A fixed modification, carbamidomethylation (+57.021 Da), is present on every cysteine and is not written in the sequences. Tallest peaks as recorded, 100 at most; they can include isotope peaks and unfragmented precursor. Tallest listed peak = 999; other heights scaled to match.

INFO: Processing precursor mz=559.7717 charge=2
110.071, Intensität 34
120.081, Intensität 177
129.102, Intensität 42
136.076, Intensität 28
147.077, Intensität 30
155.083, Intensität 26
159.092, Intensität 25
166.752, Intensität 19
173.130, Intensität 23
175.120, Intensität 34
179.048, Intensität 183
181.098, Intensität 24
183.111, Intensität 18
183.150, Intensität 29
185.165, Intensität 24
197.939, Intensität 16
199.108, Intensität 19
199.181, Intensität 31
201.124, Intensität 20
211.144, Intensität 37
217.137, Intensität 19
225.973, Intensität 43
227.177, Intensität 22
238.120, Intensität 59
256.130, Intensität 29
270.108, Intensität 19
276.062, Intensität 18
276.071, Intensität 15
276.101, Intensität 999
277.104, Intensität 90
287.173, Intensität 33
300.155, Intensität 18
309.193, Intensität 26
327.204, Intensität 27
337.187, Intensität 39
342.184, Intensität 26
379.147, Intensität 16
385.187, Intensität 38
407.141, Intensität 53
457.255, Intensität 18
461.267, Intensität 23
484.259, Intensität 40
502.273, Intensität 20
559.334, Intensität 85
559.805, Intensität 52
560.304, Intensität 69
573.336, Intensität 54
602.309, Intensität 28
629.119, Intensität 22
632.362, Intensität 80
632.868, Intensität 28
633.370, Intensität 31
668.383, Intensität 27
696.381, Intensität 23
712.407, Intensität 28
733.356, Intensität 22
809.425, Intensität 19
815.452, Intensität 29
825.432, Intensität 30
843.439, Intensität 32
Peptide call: GPTVFPLMPC - 99%
PTMs: only the fixed ones
Molecular formula: C51H79N11O13S2
Calculated monoisotopic mass: 1117.5300 Da
Mass error: -1.1 ppm
Matched intensity: 63%
Bonds covered: 6 of 9
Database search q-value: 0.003
Neutral mass: 1117.529 Da
Termini: one end was not made by the enzyme
Marked peaks:
  120.081 Imm-F
  155.083 b2
  173.130 int. TV-CO
  179.048 y1
  181.098 int. PT-H2O
  183.150 int. PL-CO
  199.108 int. PT
  201.124 int. TV
  211.144 int. PL
  238.120 b3-H2O
  256.130 b3
  276.101 y2
  277.104 y2 13C
  337.187 b4-H2O
  342.184 int. PLM
  407.141 y3
  484.259 b5-H2O
  502.273 b5
  712.407 b7
  815.452 a8
  825.432 b8-H2O
  843.439 b8

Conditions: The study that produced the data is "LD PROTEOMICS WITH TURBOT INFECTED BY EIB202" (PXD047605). organism=Scophthalmus maximus. Sample conditions: material: liver lipid droplets; time: 48 hours post-injection; treatment: PBS injection (control). The digest was prepared with trypsin. Peptides were fragmented with HCD and the spectra were recorded on Q Exactive HF.